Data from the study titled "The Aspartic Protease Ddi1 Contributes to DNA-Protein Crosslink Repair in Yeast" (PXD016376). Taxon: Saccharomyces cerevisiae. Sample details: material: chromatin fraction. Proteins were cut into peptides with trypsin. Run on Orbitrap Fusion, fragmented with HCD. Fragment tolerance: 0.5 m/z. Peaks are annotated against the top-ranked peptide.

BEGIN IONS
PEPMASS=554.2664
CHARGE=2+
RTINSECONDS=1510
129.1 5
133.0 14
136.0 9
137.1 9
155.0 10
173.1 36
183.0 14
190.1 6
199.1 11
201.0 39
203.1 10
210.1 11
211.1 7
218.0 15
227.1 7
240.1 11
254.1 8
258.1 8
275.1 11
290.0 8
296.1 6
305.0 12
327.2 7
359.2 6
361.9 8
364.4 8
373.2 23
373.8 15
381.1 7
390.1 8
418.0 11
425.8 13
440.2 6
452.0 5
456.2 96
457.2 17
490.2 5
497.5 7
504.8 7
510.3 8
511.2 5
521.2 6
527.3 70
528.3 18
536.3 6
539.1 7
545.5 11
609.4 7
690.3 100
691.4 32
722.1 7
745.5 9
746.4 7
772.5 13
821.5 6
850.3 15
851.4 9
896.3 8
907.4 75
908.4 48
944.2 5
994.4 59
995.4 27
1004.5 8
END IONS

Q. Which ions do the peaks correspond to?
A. 203.1 is y2+ +PS; 359.2 is y3+ +R; 456.2 is y4+ +P; 527.3 is y5+ +A; 690.3 is y6+ +Y; 850.3 is y7+ +C[Carbamidomethyl]; 425.8 is y7++; 907.4 is y8+ +G; 994.4 is y9+ +S; 201.0 is b2+ +LS; 258.1 is b3+ +G; 183.0 is b2-H2O+; 240.1 is b3-H2O+; 173.1 is a2+; 390.1 is a4+; 545.5 is precursor-H2O++; 136.0 is Y immonium; 457.2 is y4+ iso1; 528.3 is y5+ iso1; 691.4 is y6+ iso1; 851.4 is y7+ iso1; 908.4 is y8+ iso1; 995.4 is y9+ iso1

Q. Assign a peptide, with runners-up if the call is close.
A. LSGC[Carbamidomethyl]YAPRPS (prob. 0.99)

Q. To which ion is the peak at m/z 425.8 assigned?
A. The peak at m/z 425.8 is y7++: the last 7 residues (CYAPRPS), charge 2+.

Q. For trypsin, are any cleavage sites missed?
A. Zero missed sites.